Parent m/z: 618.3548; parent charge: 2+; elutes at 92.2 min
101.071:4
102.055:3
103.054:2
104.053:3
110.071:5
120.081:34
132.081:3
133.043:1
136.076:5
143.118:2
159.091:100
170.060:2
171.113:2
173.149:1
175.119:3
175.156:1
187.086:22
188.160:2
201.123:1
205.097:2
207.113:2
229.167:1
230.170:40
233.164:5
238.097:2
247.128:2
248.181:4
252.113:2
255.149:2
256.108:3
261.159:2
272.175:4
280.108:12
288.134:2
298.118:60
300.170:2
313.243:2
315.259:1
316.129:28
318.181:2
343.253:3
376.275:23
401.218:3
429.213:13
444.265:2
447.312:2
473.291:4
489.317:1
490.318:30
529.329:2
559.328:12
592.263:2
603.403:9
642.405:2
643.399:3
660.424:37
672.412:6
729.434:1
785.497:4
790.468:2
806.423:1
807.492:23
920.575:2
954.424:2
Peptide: (ac)-SWLFGLNK(tmt)
Certainty: almost certain
Not ruled out: none in contention
Chemical formula: C57[13C]4H91N12[15N]O14; Monoisotopic mass: 1234.6913 Da; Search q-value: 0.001; Protein: ATPase family AAA domain containing 3A (ATAD3A, A0A669BND2); Location: 2-9; Species: Oreochromis niloticus; Order not fixed by the main ion series: S1-W2
Annotation:
* 376.28 = y1
* 490.32 = y2
* 603.40 = y3
* 660.42 = y4
* 807.49 = y5
* 920.58 = y6
* 316.13 = b2
* 429.21 = b3
* 473.29 = y2-NH3
* 643.40 = y4-NH3
* 790.47 = y5-NH3
* 298.12 = b2-H2O
* 102.06 = a1
* 288.13 = a2
* 401.22 = a3
* 143.12 = internal-GL-CO
* 171.11 = internal-GL
* 205.10 = internal-FG
* 233.16 = internal-LF-CO
* 261.16 = internal-LF
* 272.18 = internal-WL-CO
* 300.17 = internal-WL
* 318.18 = internal-LFG
* 120.08 = imm F
* 159.09 = imm W
* 230.17 = whole tag

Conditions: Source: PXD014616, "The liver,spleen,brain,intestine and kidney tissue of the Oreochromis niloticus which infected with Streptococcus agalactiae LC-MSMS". Derived from Oreochromis niloticus niloticus. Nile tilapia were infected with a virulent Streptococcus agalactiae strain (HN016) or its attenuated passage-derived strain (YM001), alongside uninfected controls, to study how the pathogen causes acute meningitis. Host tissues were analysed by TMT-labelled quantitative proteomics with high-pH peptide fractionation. Conditions of this sample: fraction: 10. The peptides come from proteins digested with trypsin. Run on Q Exactive, fragmented with HCD.